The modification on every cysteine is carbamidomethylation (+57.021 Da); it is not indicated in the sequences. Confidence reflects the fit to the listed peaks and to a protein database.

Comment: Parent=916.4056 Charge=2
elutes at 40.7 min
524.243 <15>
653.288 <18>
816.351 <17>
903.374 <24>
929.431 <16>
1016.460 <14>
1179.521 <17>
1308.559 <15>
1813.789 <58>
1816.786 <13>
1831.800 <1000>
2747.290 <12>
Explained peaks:
m/z 903.374: y6
m/z 1016.460: y7 +I
m/z 1179.521: y8 +Y
m/z 1308.559: y9 +E
m/z 524.243: b5
m/z 653.288: b6 +E
m/z 816.351: b7 +Y
m/z 929.431: b8 +I
m/z 1831.800: prec
Call: HGETVEYICQNYYR
Match probability: 90%
Mods: only the fixed ones
Molecular formula: C80H114N22O26S
Calculated monoisotopic mass: 1830.7995 Da
Bonds covered: 4 of 13
Protein: Complement factor H (A0A8C9YDB2)
Order not fixed by the main ion series: H1-V5, C9-R14

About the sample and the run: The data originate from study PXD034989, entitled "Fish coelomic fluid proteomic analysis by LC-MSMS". Enzyme used for proteolysis: trypsin. Data acquired on timsTOF Pro.